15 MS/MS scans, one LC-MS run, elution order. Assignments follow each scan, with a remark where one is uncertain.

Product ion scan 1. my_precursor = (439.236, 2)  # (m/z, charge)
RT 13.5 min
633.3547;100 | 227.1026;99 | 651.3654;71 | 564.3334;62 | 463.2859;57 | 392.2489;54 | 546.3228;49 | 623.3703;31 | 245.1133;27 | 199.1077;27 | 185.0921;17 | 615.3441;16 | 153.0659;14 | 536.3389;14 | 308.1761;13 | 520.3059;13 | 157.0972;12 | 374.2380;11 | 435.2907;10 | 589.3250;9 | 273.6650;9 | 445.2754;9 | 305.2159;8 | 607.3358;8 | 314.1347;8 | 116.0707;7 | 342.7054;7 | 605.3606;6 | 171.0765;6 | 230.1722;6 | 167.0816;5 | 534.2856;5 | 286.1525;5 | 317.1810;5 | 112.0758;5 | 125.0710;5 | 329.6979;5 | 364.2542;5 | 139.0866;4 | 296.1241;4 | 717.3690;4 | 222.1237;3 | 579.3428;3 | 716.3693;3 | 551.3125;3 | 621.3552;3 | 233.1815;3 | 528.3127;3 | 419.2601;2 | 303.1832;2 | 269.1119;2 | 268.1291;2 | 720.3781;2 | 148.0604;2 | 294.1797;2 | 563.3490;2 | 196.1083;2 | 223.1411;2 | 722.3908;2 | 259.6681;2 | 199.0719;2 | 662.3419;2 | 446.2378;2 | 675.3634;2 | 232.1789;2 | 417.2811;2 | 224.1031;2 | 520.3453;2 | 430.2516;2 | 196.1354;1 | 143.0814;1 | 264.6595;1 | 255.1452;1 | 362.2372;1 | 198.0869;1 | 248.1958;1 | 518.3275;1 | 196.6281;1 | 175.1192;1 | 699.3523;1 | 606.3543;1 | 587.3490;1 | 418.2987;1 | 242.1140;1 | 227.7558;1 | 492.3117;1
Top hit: no reliable match

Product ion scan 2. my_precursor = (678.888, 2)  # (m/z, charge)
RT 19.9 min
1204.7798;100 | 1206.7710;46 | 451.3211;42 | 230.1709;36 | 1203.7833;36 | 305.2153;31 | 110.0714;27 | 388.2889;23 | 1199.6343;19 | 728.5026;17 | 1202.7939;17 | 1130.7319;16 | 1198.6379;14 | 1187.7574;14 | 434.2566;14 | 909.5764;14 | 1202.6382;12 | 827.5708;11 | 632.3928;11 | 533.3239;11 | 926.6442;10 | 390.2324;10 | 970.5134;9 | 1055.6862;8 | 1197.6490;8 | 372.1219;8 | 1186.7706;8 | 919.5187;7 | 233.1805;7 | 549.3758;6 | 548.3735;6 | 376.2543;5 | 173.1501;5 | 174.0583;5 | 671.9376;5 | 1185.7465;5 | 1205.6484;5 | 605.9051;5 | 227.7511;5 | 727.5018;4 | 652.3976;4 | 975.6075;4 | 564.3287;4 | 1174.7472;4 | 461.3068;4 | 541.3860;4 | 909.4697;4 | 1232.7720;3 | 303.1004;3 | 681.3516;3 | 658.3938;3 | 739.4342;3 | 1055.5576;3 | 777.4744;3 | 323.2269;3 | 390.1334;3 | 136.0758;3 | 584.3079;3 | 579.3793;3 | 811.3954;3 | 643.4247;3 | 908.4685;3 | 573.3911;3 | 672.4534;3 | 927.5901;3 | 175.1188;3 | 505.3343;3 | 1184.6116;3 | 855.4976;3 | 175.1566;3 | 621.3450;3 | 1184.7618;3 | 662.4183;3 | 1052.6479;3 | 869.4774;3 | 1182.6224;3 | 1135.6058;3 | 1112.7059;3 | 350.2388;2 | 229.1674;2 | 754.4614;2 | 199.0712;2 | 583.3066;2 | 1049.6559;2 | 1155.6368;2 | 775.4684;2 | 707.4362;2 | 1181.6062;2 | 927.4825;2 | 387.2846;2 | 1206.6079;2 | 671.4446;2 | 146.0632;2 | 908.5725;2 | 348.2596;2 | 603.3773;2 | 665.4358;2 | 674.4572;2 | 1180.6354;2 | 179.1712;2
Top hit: no peptide assigned

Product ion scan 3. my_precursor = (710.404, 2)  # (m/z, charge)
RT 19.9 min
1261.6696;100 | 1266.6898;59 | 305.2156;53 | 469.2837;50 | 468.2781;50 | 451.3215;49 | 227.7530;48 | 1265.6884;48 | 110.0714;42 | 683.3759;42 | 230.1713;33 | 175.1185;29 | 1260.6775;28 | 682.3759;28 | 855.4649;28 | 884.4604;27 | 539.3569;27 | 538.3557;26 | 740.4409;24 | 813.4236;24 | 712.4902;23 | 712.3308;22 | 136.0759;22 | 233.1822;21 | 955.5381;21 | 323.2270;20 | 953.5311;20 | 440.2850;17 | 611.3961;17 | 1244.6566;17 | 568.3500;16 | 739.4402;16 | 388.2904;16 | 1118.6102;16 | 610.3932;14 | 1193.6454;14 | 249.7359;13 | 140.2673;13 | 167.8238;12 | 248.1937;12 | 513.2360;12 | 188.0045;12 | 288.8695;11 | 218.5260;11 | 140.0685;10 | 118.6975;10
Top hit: unknown

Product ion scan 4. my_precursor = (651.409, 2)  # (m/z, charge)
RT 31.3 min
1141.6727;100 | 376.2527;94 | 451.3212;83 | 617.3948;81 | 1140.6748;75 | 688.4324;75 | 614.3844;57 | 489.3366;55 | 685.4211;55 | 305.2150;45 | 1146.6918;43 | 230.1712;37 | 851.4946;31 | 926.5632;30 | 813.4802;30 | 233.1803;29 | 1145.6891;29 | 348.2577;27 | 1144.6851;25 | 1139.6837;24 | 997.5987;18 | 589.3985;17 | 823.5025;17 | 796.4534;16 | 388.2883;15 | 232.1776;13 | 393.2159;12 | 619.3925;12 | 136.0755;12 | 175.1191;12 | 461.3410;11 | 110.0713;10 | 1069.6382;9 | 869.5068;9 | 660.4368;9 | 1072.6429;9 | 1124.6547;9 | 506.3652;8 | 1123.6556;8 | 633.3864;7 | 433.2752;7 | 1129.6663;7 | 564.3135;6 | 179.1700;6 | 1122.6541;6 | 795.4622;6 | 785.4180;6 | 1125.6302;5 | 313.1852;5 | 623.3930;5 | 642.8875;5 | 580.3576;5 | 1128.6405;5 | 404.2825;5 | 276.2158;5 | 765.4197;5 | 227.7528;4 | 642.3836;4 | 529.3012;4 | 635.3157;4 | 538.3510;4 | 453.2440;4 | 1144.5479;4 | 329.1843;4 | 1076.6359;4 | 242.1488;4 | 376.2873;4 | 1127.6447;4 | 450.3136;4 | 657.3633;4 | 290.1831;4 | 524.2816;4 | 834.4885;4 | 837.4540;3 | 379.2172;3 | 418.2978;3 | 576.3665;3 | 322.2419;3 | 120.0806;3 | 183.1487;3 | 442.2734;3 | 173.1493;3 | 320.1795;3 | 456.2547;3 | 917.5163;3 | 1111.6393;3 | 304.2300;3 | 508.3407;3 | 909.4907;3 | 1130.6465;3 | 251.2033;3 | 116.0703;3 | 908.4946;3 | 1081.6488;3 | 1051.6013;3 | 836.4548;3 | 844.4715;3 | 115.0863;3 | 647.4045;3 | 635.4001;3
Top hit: unknown

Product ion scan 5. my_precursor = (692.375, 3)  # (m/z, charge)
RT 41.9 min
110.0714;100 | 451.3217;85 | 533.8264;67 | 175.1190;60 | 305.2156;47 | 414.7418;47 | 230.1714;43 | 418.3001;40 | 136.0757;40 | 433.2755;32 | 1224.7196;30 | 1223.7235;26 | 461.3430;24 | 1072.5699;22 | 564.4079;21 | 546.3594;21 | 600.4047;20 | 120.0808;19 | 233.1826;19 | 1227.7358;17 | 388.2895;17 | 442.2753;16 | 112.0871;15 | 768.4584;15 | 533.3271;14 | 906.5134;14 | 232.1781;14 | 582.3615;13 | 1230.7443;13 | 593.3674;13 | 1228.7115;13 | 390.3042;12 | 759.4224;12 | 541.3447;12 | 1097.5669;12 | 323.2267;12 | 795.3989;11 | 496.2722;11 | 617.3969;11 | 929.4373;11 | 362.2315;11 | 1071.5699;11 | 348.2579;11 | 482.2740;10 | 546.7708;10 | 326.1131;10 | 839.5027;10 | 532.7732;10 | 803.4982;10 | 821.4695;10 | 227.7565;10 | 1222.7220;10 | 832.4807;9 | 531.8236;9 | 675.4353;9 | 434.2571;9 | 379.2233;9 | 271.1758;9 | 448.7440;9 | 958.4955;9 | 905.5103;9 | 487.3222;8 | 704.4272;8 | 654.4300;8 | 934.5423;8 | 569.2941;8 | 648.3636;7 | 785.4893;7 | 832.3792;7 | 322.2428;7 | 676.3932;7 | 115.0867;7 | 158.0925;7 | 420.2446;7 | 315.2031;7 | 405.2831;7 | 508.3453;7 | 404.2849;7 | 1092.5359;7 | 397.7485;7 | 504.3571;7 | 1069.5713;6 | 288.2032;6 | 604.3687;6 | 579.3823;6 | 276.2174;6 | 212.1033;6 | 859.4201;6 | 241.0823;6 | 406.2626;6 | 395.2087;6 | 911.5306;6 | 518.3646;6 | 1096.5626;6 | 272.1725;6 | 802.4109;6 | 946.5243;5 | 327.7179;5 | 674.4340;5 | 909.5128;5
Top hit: no confident match

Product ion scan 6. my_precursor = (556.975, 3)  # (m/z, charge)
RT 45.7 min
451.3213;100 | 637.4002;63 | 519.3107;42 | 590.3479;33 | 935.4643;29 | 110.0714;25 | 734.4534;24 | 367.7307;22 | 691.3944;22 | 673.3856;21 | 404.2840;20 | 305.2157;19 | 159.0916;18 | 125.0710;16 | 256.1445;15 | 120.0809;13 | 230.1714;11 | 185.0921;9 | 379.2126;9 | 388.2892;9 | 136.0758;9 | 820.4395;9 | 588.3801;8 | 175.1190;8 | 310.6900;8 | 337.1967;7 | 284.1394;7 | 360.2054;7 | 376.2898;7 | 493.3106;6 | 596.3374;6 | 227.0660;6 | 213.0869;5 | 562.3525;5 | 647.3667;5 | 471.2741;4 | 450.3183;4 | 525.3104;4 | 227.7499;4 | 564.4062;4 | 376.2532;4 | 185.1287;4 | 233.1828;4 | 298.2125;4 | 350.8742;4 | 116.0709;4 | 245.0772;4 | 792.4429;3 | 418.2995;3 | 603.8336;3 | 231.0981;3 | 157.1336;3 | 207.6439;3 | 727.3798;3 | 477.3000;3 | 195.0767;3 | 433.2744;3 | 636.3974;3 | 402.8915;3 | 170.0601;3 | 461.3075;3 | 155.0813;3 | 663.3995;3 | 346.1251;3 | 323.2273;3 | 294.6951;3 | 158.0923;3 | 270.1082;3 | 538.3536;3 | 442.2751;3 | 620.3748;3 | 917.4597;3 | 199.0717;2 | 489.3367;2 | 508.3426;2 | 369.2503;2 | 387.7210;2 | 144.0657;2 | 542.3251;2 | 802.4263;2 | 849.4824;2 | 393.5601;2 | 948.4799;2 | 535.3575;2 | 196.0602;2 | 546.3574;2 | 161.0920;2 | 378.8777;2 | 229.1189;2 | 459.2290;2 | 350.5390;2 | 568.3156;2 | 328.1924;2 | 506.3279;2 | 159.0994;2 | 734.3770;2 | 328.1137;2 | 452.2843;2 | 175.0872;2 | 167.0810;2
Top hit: unidentified

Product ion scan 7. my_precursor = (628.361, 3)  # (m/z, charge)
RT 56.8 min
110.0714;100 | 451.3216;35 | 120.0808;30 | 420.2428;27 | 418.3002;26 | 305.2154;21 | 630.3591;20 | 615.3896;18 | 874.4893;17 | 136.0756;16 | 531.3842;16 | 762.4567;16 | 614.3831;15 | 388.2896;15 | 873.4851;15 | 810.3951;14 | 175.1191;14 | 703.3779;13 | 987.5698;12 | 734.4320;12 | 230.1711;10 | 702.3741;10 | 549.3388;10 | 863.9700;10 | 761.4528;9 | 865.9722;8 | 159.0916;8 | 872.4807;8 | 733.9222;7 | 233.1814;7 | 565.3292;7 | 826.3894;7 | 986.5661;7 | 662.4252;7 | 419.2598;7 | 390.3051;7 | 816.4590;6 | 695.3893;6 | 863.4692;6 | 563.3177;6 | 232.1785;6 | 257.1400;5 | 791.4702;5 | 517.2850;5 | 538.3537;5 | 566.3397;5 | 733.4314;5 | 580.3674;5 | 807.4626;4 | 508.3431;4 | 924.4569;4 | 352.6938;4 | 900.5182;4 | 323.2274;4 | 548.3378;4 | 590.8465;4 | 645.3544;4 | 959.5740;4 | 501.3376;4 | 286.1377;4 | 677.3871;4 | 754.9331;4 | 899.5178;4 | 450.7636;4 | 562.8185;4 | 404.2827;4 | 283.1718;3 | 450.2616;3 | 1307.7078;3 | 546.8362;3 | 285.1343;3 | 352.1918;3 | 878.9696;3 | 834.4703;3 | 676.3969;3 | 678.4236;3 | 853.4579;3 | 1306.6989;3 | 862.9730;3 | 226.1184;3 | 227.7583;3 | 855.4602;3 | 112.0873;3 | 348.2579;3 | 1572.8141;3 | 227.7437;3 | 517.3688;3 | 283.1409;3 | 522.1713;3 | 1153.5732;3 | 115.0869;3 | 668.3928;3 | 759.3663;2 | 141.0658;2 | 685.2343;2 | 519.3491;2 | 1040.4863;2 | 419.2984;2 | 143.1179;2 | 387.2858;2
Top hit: (tmtpro)-DPQGLGLHFYK(tmtpro) (confidence 95%)
Elemental formula: C76[13C]14H137N17[15N]4O22
Protein match: Nuclear pore complex protein Nup155 (NUP155, O75694)
Protein positions: 941-951
Peak annotations: Imm-H = 110.0714; Imm-F = 120.0808; Imm-Y = 136.0756; int PQG = 283.1409; intact tag = 305.2154; b(1) = 420.2428; y(1) = 451.3216; y(2) = 614.3831; b(3) = 645.3544; b(4) = 702.3741; y(3) = 761.4528; b(6)-NH3 = 855.4602; b(6) = 872.4807

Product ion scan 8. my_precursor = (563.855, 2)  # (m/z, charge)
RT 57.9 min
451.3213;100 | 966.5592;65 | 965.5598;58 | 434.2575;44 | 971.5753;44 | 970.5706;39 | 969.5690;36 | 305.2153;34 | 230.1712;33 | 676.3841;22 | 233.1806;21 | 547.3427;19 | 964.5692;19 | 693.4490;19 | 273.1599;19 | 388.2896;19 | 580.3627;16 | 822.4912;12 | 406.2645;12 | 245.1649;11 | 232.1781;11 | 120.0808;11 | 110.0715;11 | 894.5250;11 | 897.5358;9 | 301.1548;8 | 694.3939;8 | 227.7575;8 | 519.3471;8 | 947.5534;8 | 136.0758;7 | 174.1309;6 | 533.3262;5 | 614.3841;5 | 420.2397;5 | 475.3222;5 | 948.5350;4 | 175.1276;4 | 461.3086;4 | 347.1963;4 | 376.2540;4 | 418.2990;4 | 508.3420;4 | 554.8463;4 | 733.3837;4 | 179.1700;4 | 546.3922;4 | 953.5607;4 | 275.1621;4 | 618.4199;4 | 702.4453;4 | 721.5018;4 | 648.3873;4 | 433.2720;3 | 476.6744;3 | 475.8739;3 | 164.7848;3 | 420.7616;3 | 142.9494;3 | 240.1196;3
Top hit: no reliable match

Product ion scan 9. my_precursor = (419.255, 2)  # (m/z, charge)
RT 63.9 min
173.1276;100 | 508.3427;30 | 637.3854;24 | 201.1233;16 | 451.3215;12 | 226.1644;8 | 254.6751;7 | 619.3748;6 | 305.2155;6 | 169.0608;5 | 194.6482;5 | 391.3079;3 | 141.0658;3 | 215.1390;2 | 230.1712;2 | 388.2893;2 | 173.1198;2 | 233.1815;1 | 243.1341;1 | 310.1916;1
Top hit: unassigned

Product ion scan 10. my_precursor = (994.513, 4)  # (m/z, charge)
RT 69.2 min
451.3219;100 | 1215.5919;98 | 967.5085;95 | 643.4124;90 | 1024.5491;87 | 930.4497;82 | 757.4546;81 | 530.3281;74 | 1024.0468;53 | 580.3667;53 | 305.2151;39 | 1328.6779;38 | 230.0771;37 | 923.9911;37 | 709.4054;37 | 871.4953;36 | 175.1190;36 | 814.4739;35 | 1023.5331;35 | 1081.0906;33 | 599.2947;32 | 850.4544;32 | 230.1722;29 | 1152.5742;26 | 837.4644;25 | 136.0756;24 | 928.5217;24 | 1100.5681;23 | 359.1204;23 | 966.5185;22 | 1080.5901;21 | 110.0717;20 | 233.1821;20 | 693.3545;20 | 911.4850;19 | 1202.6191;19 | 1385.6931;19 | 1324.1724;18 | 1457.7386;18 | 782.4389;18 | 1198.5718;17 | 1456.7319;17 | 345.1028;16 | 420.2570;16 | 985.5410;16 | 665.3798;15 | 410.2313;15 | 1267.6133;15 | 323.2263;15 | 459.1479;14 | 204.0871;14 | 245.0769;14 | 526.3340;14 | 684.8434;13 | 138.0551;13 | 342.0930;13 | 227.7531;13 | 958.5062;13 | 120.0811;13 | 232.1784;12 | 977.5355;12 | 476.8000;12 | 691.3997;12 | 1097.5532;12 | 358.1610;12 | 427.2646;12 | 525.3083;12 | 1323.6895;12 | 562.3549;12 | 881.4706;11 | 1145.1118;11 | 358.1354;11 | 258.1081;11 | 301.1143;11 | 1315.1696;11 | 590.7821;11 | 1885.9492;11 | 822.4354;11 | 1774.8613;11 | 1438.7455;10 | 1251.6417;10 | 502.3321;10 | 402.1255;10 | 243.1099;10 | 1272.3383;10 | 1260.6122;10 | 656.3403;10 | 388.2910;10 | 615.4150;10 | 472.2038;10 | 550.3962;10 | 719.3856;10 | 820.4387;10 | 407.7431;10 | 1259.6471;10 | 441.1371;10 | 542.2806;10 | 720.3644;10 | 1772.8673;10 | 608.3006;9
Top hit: unidentified

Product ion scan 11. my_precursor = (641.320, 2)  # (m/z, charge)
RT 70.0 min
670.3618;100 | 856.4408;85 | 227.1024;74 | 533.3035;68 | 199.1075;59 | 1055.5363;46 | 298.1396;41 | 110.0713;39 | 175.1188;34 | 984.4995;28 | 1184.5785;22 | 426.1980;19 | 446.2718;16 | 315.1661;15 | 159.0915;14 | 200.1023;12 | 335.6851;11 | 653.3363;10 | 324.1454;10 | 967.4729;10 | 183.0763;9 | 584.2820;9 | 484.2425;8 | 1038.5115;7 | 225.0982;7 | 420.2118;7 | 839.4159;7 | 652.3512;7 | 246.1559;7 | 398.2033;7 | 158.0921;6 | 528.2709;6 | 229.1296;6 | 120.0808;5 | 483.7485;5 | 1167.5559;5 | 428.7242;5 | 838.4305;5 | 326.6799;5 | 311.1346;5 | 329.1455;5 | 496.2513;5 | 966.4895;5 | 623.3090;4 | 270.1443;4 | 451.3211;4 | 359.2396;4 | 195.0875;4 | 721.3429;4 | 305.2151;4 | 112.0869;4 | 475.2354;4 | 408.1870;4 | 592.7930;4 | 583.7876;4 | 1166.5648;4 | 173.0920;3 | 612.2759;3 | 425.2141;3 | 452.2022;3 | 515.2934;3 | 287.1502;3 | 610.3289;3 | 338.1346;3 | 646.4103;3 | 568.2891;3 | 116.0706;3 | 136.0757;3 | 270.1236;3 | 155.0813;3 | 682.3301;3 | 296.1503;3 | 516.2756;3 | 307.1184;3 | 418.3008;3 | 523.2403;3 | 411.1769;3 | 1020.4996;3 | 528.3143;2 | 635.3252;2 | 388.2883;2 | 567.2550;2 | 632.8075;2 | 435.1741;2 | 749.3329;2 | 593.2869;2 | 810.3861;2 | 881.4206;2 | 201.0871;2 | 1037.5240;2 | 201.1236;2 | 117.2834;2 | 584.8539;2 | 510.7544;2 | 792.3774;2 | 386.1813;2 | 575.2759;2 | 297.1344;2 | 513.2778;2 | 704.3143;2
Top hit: unknown

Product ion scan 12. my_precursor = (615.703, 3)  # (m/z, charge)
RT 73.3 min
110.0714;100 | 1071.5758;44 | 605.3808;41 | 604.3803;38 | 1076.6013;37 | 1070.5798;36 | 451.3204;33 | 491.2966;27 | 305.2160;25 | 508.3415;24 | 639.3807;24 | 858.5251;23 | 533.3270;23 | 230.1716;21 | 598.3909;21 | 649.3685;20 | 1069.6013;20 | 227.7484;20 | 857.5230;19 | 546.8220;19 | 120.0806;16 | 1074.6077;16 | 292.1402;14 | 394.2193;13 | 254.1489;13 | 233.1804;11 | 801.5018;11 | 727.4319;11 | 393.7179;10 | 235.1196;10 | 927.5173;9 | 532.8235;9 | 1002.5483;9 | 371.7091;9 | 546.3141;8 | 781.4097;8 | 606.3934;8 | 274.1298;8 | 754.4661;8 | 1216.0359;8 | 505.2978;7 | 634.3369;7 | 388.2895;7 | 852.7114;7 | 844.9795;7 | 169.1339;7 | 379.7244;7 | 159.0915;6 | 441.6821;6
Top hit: unidentified

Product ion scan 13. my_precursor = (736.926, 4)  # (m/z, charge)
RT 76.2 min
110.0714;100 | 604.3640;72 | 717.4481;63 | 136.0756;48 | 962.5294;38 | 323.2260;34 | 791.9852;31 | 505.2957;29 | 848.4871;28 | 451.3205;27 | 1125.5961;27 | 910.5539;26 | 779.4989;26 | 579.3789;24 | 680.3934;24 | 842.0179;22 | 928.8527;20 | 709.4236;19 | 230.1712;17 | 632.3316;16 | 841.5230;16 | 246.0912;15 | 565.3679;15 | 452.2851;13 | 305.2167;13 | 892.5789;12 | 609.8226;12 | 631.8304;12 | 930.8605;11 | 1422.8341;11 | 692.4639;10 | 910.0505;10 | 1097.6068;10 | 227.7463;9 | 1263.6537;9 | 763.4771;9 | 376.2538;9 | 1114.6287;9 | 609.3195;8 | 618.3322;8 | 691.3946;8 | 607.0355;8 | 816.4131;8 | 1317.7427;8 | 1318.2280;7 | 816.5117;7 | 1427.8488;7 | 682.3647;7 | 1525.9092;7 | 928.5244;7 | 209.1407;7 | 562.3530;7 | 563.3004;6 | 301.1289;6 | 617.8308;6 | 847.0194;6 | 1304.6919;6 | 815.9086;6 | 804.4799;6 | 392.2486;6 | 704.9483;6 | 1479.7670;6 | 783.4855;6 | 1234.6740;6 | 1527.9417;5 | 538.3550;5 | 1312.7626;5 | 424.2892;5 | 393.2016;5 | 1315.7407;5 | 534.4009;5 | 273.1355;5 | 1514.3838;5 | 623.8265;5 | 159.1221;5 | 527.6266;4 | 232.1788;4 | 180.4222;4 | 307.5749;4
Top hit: no confident match

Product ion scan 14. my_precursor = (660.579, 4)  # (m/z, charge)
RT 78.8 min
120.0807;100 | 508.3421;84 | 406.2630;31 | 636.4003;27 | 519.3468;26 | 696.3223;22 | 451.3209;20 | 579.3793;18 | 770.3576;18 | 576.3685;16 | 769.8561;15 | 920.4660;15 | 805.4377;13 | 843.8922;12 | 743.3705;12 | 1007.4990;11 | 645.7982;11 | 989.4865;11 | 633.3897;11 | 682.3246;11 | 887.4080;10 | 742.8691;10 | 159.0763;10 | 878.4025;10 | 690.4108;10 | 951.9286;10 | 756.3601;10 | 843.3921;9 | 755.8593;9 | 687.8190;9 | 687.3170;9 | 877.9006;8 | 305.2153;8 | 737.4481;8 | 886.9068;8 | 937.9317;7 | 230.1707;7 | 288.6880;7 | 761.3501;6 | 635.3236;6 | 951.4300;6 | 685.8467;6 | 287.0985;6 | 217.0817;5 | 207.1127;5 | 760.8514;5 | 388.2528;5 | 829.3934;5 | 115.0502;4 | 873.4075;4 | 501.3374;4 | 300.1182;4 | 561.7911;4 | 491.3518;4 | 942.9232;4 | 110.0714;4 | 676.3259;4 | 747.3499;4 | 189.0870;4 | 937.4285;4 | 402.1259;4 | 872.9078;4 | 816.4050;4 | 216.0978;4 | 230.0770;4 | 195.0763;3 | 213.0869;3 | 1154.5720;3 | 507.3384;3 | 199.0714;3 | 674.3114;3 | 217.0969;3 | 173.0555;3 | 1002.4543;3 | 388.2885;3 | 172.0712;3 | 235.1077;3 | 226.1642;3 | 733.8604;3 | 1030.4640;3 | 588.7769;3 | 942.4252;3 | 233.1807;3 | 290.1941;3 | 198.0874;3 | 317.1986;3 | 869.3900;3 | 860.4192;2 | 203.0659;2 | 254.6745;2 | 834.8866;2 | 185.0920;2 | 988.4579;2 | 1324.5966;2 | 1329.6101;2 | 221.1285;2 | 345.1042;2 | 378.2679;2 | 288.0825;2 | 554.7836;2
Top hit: unknown

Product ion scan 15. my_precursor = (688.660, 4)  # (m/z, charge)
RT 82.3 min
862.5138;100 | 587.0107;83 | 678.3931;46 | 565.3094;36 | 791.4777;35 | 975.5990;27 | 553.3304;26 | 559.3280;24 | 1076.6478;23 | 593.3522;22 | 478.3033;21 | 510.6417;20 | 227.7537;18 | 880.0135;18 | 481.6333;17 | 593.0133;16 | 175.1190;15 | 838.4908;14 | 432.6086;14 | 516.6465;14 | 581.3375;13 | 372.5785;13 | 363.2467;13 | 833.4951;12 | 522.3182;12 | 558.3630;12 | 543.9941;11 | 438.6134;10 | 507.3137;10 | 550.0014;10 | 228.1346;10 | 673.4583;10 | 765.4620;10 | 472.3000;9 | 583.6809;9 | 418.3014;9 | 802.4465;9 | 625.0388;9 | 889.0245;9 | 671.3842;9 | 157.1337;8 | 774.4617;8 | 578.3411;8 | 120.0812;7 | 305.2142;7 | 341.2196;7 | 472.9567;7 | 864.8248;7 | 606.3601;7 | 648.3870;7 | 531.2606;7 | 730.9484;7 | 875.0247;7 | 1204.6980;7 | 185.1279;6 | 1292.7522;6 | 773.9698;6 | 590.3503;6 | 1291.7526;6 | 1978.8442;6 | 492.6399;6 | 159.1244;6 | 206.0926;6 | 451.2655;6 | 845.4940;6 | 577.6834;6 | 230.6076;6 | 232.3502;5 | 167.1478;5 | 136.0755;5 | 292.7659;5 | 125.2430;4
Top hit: no confident match

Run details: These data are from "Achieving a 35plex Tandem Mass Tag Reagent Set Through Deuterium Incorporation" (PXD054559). This one is from Homo sapiens. Recorded for this sample: material: cells. For digestion, trypsin was used. The fragmentation method was HCD.